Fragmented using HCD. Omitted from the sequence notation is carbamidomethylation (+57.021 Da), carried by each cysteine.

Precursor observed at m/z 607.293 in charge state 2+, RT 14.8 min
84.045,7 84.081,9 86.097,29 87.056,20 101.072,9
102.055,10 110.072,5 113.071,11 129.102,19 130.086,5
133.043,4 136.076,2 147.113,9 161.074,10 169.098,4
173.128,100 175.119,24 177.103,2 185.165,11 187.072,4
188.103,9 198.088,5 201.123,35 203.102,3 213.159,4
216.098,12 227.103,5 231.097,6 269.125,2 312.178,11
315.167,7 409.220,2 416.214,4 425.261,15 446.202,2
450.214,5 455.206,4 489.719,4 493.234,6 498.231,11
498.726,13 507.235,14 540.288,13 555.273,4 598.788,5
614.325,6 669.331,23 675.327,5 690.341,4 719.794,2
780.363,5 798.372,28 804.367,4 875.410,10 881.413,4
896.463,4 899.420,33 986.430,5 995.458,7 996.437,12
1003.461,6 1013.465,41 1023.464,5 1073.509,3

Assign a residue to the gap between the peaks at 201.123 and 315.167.
Subtraction gives 114.044, which matches the residue mass of asparagine (N) (114.043).

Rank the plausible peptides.
SLNTEEDIHR - 99%

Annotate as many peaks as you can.
immonium E-H2O	84.045
immonium L/I	86.097
immonium N	87.056
immonium E	102.055
immonium H	110.072
a(2)	173.128
y(1)	175.119
int(NT-CO)	188.103
int(NT-H2O)	198.088
b(2)	201.123
int(TE-CO)	203.102
int(NT)	216.098
int(TE)	231.097
y(2)	312.178
b(3)	315.167
b(4)	416.214
y(3)	425.261
y(7)++	450.214
y(8)-H2O++	498.231
y(8)-NH3++	498.726
y(8)++	507.235
y(4)	540.288
y(5)	669.331
y(6)-H2O	780.363
y(6)	798.372
y(7)-H2O	881.413
y(7)	899.420
y(8)-H2O	995.458
y(8)-NH3	996.437
y(8)	1013.465

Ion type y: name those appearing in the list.
y1, y2, y3, y4, y5, y6, y7 and y8.

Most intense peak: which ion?
Peak m/z 173.128 -> a(2): the first 2 residues (SL), charge 1+, minus CO.

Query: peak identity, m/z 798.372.
m/z 798.372 is due to y(6), that is, the last 6 residues (EEDIHR), charge 1+.